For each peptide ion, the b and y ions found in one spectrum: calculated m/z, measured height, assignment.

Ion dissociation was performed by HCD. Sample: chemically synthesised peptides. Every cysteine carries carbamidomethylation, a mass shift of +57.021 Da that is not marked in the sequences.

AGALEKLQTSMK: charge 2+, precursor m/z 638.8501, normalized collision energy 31
1130.587 : 9 b11
1077.597 : 26 y9
999.547 : 14 b10
964.513 : 100 y8
835.471 : 81 y7
811.467 : 15 b8
707.376 : 74 y6
683.409 : 26 b7
603.332 : 52 y11++
594.292 : 25 y5
574.821 : 44 y10++
570.325 : 11 b6
539.302 : 43 y9++
482.760 : 12 y8++
466.233 : 33 y4
442.230 : 25 b5
418.239 : 4 y7++
365.185 : 25 y3
313.187 : 27 b4
278.153 : 28 y2
200.103 : 72 b3
147.113 : 72 y1
129.066 : 21 b2

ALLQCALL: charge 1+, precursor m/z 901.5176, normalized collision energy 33
770.423 : 19 b7
657.339 : 75 b6
604.312 : 16 y5
586.302 : 92 b5
476.254 : 26 y4
426.271 : 48 b4
298.213 : 76 b3
245.186 : 20 y2
185.128 : 100 b2

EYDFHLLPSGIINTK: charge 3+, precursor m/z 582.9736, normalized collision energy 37
1055.646 : 5 y10
942.562 : 12 y9
918.436 : 12 b7
829.478 : 88 y8
805.352 : 24 b6
732.425 : 100 y7
692.267 : 31 b5
645.393 : 71 y6
588.372 : 19 y5
475.287 : 90 y4
415.243 : 48 y8++
362.203 : 100 y3
248.160 : 50 y2
147.113 : 29 y1

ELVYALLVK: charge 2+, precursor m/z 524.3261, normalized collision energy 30
918.602 : 1 y8
805.518 : 46 y7
706.450 : 100 y6
689.387 : 1 b6
543.386 : 55 y5
472.349 : 19 y4
403.263 : 7 y7++
359.265 : 13 y3
353.729 : 8 y6++
342.202 : 4 b3
246.181 : 13 y2
243.134 : 31 b2
147.113 : 13 y1

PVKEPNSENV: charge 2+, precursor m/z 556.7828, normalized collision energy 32
1015.505 : 42 y9
995.479 : 27 b9
916.437 : 91 y8
881.436 : 75 b8
788.342 : 8 y7
752.394 : 26 b7
665.362 : 33 b6
659.299 : 59 y6
498.243 : 68 b9++
454.266 : 100 b4
441.222 : 48 b8++
376.701 : 20 b7++
325.223 : 20 b3
232.129 : 92 y2
197.128 : 68 b2
118.086 : 21 y1

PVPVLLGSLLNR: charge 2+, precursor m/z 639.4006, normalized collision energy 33
1180.741 : 1 y11
1081.673 : 83 y10
984.620 : 14 y9
885.552 : 75 y8
772.468 : 60 y7
659.383 : 82 y6
619.418 : 3 b6
602.362 : 12 y5
590.874 : 2 y11++
541.340 : 60 y10++
515.330 : 4 y4
506.334 : 5 b5
443.279 : 1 y8++
402.246 : 6 y3
393.250 : 6 b4
294.181 : 5 b3
289.162 : 4 y2
197.128 : 100 b2
175.119 : 6 y1